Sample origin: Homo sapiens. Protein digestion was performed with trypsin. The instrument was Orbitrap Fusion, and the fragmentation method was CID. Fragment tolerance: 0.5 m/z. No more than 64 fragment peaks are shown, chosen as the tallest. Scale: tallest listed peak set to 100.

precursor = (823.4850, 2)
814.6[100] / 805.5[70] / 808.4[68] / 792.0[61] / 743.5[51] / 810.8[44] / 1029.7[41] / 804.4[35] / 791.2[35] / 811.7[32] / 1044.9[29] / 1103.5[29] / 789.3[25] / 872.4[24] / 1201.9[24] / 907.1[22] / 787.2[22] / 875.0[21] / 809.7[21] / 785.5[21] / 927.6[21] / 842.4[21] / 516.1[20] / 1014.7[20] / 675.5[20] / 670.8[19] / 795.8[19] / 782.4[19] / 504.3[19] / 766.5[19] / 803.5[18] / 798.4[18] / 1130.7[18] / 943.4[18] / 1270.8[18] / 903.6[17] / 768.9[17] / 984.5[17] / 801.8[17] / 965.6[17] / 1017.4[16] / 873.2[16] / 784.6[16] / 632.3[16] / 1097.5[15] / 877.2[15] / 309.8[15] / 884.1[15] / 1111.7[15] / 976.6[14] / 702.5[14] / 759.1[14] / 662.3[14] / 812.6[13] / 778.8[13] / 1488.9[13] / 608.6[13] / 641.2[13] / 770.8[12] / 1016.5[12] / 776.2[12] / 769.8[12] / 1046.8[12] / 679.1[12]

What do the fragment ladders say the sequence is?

Converting the precursor at m/z 823.4850 (2+) to neutral mass gives 1644.955 Da.

In the y series, reading runs from the C-terminus and begins at water plus a proton (19.018):
y2 504.3: +485.3 = a mass that would fit K(+229.16) + Q
y3 632.3: +128.0 = Q
y5 804.4: +172.1 = a mass that would fit A + T, or D + G
y6 903.6: +99.2 = V
y7 1017.4: +113.8 = N
y8 1130.7: +113.3 = L/I
y9 1201.9: +71.2 = A
Step from the final y ion to the whole peptide (MH+): 444.1 = a mass that would fit N + T, or Q + S, after taking off the terminal +229.16

Beginning at a proton (1.007), read the b ions from the N-terminus:
b? 516.1: +515.1 = a gap, not read here
b? 743.5: +227.4 = a mass that would fit A + R, or L/I + N, or Q + V
b? 842.4: +98.9 = V
b? 943.4: +101.0 = T
b? 1014.7: +71.3 = A
b? 1270.8: +256.1 = maybe Q + Q
Last b -> MH+ - H2O (whole peptide): 357.2 = K(+229.16)

The complement of y 504.3 lies 128.1 from b 1270.8: Q

The steps fix [444.1 Da]ALNVTAQQK[TMT6plex], where a mass stands for residues that they leave open. Mass does not tell L from I, so L stands for either.

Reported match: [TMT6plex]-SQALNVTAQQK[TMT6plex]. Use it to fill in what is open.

The gap of 444.1 is [TMT6plex]-SQ, calculated 444.254.
The whole peptide comes to 1644.956 Da, against 1644.955 measured.

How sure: 0.99
Ion assignments:
mz,ion
814.6,parent-H2O^2+
743.5,b5
804.4,y5
1201.9,y9
842.4,b6
516.1,b3
1014.7,b8
504.3,y2
1130.7,y8
943.4,b7
1270.8,b10
903.6,y6
1017.4,y7
632.3,y3